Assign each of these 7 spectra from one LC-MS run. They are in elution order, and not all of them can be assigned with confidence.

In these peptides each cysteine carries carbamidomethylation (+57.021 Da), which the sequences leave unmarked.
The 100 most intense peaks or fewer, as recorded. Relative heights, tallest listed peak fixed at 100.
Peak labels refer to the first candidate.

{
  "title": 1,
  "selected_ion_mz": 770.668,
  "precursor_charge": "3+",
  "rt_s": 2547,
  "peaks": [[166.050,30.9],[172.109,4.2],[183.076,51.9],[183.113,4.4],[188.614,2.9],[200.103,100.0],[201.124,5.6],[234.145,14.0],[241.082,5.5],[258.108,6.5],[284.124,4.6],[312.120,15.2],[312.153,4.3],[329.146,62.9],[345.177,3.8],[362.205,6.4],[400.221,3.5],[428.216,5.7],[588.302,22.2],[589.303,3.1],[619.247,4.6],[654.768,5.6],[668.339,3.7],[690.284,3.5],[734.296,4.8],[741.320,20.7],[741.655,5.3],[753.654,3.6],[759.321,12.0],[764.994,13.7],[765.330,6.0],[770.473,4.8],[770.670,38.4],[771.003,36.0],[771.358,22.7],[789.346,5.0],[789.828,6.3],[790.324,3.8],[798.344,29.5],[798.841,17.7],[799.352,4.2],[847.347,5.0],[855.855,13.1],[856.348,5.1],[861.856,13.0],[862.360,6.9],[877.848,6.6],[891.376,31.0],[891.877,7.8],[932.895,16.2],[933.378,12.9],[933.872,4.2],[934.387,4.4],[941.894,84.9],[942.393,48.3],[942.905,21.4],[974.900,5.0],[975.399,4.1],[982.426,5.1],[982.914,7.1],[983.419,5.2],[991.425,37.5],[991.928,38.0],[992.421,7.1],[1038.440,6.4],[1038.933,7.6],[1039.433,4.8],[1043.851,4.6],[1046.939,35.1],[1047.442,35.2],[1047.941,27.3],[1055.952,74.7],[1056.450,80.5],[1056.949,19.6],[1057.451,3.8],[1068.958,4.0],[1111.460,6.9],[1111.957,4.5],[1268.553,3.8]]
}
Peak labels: none made
Matches: unknown

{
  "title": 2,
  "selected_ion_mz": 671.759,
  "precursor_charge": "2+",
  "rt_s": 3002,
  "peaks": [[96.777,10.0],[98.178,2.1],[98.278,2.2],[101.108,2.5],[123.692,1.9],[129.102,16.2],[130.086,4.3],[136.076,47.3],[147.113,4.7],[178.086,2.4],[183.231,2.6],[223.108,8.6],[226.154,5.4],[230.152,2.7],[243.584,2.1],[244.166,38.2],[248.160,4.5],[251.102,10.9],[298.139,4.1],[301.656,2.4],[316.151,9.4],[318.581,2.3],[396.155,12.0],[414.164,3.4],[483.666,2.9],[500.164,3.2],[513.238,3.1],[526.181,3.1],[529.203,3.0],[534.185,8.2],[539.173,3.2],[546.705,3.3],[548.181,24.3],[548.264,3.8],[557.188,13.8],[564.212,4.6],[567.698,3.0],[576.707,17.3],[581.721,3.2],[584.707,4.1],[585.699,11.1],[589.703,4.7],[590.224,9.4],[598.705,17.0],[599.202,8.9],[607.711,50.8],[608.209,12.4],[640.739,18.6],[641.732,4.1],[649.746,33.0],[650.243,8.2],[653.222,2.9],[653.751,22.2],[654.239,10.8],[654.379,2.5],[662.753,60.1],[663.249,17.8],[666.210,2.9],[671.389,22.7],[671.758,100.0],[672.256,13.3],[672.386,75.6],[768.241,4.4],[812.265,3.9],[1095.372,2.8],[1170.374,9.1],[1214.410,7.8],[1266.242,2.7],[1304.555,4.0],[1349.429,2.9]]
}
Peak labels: 147.113 y1 +K, 248.160 y2 +T, 548.264 y5 +NGE, 546.705 y9(2+), 590.224 y10(2+) +S, 251.102 b2 +YS, 414.164 b3 +Y, 513.238 b4 +V, 666.210 b5 +D[Cation:Ca], 1095.372 b9, 129.102 y1-H2O, 130.086 y1-NH3, 230.152 y2-H2O, 812.265 y7-H2O, 581.721 y10-NH3(2+), 396.155 b3-H2O, 223.108 a2, 662.753 prec-H2O(2+), 671.758 prec(2+), 101.108 imm(K), 136.076 imm(Y), 663.249 prec-H2O(2+) M+1, 672.256 prec(2+) M+1
Matches:
1) YSYVDENGETK, carrying a calcium ion in place of two protons (+37.947 Da) at an undetermined site, 0.90
Source protein: DNA-binding protein H-NS (hns, P0ACG0) | Protein's organism: Escherichia coli

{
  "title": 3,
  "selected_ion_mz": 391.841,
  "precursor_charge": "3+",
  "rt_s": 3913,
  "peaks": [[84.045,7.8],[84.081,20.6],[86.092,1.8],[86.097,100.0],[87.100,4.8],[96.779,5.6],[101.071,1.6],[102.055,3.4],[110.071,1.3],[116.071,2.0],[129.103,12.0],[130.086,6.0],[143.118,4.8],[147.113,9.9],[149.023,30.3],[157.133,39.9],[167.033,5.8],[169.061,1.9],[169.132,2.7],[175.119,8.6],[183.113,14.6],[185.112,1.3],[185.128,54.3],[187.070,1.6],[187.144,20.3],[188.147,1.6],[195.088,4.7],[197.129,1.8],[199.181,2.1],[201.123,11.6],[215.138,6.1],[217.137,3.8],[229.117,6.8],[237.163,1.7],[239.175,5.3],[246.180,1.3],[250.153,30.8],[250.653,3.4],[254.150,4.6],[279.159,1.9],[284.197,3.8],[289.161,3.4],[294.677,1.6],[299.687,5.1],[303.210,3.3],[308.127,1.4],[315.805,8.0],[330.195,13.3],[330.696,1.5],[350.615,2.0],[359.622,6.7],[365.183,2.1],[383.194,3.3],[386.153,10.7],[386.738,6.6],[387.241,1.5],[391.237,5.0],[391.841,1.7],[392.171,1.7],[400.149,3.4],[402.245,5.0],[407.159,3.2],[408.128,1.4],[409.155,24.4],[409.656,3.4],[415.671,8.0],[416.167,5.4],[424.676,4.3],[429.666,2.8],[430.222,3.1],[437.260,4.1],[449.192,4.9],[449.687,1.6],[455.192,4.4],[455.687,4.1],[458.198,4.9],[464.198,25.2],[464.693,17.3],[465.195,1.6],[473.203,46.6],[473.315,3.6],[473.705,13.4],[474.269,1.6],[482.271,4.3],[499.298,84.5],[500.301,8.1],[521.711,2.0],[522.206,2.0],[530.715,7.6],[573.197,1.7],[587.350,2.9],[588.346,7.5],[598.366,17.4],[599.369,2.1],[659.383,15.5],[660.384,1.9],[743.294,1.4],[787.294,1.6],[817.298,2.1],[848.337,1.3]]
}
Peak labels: 147.113 y1 +K, 246.180 y2 +V, 848.337 y7, 424.676 y7(2+), 473.203 y8(2+) +P, 315.805 y8(3+), 530.715 y9(2+) +D, 229.117 b2 +LD, 129.103 y1-H2O, 130.086 y1-NH3, 743.294 y6-H2O, 415.671 y7-H2O(2+), 416.167 y7-NH3(2+), 464.198 y8-H2O(2+), 464.693 y8-NH3(2+), 521.711 y9-H2O(2+), 522.206 y9-NH3(2+), 201.123 a2, 391.841 prec(3+), 84.081 imm(K-NH3), 86.097 imm(L/I), 87.100 imm(L/I) M+1, 465.195 y8-NH3(2+) M+1, 473.705 y8(2+) M+1
Matches:
1) LDPSEYANVK with a calcium ion in place of two protons (+37.947 Da); the site is not settled, 0.90
Source protein: Aspartate carbamoyltransferase catalytic subunit (pyrB, P0A788) | Protein's organism: Escherichia coli

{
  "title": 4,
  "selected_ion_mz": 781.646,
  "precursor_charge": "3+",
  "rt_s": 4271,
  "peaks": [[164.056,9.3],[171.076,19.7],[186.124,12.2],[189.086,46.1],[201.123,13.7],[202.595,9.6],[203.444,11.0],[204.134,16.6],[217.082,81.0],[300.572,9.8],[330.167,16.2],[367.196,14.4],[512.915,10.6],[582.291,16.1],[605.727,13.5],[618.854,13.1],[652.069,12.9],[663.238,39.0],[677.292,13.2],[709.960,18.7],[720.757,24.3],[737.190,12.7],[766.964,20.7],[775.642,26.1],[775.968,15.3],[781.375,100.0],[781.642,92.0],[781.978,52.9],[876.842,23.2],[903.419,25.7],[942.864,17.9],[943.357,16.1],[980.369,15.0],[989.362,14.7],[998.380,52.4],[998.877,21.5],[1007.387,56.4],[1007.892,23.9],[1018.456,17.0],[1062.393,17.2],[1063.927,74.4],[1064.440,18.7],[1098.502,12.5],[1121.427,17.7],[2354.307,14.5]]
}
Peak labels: 204.134 y2 +GK, 367.196 y3 +Y, 582.291 y5 +SQ, 903.419 y8 +GTY, 1018.456 y9 +D, 942.864 y16(2+), 1007.387 y17(2+) +E, 1063.927 y18(2+) +I, 1121.427 y19(2+) +D, 217.082 b2 +TD, 330.167 b3 +I, 186.124 y2-H2O, 876.842 y15-H2O(2+), 998.380 y17-H2O(2+), 189.086 a2, 775.642 prec-H2O(3+), 781.642 prec(3+), 781.978 prec(3+) M+1, 943.357 y16(2+) M+1, 998.877 y17-H2O(2+) M+1, 1007.892 y17(2+) M+1
Matches:
1) TDIENEVEQNDDGTYSQYGK + a calcium ion in place of two protons (+37.947 Da) (site open), 0.40

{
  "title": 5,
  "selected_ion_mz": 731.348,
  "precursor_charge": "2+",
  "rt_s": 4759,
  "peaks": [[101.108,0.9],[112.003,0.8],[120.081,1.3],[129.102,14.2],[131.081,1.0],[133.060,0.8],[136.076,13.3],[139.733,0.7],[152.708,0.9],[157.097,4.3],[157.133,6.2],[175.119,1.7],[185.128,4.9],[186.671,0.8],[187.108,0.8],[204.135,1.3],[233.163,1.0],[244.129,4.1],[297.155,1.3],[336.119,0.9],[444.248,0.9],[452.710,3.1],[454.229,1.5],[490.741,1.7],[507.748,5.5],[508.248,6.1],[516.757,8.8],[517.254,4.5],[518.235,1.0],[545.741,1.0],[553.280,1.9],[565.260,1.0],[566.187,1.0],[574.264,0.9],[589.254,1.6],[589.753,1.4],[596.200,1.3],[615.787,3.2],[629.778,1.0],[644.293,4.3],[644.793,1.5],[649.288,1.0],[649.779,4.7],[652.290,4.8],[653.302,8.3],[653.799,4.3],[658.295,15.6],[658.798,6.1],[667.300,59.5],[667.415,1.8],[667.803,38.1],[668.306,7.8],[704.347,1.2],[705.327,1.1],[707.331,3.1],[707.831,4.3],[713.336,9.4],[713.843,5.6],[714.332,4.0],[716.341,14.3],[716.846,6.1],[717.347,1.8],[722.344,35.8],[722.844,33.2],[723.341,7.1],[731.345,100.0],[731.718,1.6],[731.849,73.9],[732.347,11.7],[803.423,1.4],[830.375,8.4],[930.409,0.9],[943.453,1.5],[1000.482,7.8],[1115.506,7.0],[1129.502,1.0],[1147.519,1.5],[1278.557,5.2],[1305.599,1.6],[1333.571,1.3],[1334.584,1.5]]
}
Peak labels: 204.135 y2 +GK, 454.229 y4 +SY, 1147.519 y10, 574.264 y10(2+), 1305.599 y12 +SA, 653.302 y12(2+), 157.097 b2 +GV, 244.129 b3 +S, 596.200 b6 +AD[Cation:Ca]Q, 187.108 y2-NH3, 1129.502 y10-H2O, 565.260 y10-H2O(2+), 644.293 y12-H2O(2+), 297.155 b4-H2O, 129.102 a2, 722.344 prec-H2O(2+), 731.345 prec(2+), 101.108 imm(K), 136.076 imm(Y), 644.793 y12-H2O(2+) M+1, 653.799 y12(2+) M+1, 722.844 prec-H2O(2+) M+1, 723.341 prec-H2O(2+) M+2, 731.849 prec(2+) M+1, 732.347 prec(2+) M+2
Matches:
1) GVSADQISIVSYGK with a calcium ion in place of two protons (+37.947 Da) (unlocalised), 0.40

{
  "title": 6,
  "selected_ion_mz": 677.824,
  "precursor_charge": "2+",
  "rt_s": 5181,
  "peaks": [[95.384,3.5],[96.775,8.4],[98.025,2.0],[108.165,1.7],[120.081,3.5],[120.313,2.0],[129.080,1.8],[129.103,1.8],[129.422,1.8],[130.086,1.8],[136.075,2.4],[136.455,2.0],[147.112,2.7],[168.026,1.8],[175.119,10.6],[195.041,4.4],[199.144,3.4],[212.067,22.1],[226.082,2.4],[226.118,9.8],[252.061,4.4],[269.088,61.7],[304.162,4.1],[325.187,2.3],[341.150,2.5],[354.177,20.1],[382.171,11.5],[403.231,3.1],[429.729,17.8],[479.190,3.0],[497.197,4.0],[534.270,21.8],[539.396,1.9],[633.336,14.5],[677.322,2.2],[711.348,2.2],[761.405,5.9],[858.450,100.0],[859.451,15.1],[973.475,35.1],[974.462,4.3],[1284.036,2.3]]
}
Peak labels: 175.119 y1 +R, 304.162 y2 +E, 403.231 y3 +V, 534.270 y4 +M, 633.336 y5 +V, 761.405 y6 +Q, 858.450 y7 +P, 429.729 y7(2+), 973.475 y8 +D, 212.067 b2 +N[Ammonia-loss]N, 269.088 b3 +G, 382.171 b4 +I, 497.197 b5 +D, 195.041 b2-NH3, 252.061 b3-NH3, 479.190 b5-H2O, 354.177 a4, 226.118 internal PQ, 325.187 internal PQV, 859.451 y7 M+1
Matches:
1) N[Ammonia-loss]NGIDPQVMVER, 0.40
2) NN[Ammonia-loss]GIDPQVMVER, 0.35
Same sequence; the site is what is uncertain.

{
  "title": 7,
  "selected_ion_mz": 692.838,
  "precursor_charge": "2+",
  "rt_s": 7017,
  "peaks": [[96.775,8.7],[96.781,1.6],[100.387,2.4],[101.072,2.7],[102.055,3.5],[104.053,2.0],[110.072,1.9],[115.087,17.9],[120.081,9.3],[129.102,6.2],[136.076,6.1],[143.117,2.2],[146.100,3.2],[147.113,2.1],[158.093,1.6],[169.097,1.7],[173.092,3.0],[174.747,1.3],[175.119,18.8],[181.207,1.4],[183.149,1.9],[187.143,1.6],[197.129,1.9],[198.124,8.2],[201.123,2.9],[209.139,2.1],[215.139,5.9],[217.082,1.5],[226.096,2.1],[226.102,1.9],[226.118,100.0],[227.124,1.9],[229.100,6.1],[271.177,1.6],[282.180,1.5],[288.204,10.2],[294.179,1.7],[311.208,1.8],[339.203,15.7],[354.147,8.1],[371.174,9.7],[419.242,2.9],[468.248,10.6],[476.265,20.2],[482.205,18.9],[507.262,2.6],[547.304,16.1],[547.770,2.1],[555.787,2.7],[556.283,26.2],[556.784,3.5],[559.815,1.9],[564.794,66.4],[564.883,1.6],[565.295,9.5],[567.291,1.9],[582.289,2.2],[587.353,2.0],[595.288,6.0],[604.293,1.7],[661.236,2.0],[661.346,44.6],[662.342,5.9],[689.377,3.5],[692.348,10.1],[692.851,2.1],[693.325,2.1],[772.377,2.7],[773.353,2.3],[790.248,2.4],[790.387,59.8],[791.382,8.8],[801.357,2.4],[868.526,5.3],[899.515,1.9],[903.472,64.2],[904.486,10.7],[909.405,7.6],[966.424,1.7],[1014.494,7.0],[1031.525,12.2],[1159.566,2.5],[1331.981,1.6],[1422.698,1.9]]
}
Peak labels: none made
Matches: unidentified

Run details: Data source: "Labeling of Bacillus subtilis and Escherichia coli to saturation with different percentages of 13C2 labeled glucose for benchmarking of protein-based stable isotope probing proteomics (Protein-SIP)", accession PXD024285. Organisms in this study: Escherichia coli and Bacillus subtilis subsp. subtilis 6051-HGW. Sample conditions: strain: K12; material: cells; medium: M9 minimal medium with glucose; treatment: glucose-2-13C labeling; dose: 0% 13C2 glucose (natural abundance). Protease for the digest: trypsin. The measurements used Q Exactive Plus as the mass spectrometer and HCD for fragmentation.